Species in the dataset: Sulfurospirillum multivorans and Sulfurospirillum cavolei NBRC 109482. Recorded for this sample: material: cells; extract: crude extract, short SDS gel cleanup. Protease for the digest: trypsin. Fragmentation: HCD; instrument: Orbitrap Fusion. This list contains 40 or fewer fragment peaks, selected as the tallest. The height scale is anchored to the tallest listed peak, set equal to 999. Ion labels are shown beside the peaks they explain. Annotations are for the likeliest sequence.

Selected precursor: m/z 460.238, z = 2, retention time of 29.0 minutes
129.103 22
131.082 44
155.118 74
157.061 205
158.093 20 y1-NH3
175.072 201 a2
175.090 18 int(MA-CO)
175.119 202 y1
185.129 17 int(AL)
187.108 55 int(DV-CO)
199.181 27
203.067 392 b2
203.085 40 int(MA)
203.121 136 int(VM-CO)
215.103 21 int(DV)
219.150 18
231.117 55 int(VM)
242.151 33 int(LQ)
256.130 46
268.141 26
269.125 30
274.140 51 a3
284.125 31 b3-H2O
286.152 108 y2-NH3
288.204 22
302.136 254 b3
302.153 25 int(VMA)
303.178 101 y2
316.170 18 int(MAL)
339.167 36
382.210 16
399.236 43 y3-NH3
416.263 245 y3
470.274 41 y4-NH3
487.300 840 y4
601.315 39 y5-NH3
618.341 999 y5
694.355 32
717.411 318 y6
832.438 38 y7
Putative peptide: SDVMALQR
ID confidence: 0.99
Chemical formula: C37H66N12O13S | Monoisotopic mass: 918.4593 Da | Intensity explained: 88% | Bond coverage: 7 of 7 | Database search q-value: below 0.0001 | Source protein: Chaperone protein DnaK (dnaK, A0AA86AMD5) | Residues: 248-255 | Organism: Sulfurospirillum multivorans | Order taken from the database: none